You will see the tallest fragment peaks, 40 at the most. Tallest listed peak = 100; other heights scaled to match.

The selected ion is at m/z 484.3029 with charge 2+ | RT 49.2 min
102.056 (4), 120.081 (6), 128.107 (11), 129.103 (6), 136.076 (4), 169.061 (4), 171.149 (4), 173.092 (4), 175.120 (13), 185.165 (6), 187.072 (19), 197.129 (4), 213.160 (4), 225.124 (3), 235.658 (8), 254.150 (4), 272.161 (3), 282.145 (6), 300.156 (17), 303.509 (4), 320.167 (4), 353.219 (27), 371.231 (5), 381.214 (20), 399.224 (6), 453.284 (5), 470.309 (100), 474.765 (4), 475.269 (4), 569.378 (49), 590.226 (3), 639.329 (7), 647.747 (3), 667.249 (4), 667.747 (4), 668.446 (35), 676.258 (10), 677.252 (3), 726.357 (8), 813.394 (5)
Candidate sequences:
1) EGLVVPVVR | 99%
Chemical formula: C44H78N12O12 | Mass error: +5.2 ppm | Residues the ladder does not order: E1-G2, P6-V8
Peaks accounted for:
102.056 4 a_1
120.081 6 unassigned
128.107 11 unassigned
129.103 6 unassigned
136.076 4 unassigned
169.061 4 b_2-H2O
171.149 4 unassigned
173.092 4 unassigned
175.120 13 y_1
185.165 6 LV-CO internal
187.072 19 b_2
197.129 4 VP internal
213.160 4 LV internal
225.124 3 unassigned
235.658 8 y_4++
254.150 4 unassigned
272.161 3 a_3
282.145 6 b_3-H2O
300.156 17 b_3
303.509 4 unassigned
320.167 4 unassigned
353.219 27 unassigned
371.231 5 a_4
381.214 20 b_4-H2O
399.224 6 b_4
453.284 5 y_4-NH3
470.309 100 y_4
474.765 4 unassigned
475.269 4 unassigned
569.378 49 y_5
590.226 3 unassigned
639.329 7 unassigned
647.747 3 unassigned
667.249 4 unassigned
667.747 4 unassigned
668.446 35 y_6
676.258 10 unassigned
677.252 3 unassigned
726.357 8 unassigned
813.394 5 unassigned

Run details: The biological source of the sample is Cohnella sp. The sample: strain: 56 VKM B-36720; genome: JAZDQE000000000; material: culture supernatant (secretome); extract: in-gel tryptic digest. Protein digestion was performed with trypsin. Acquired on Q Exactive HF with HCD.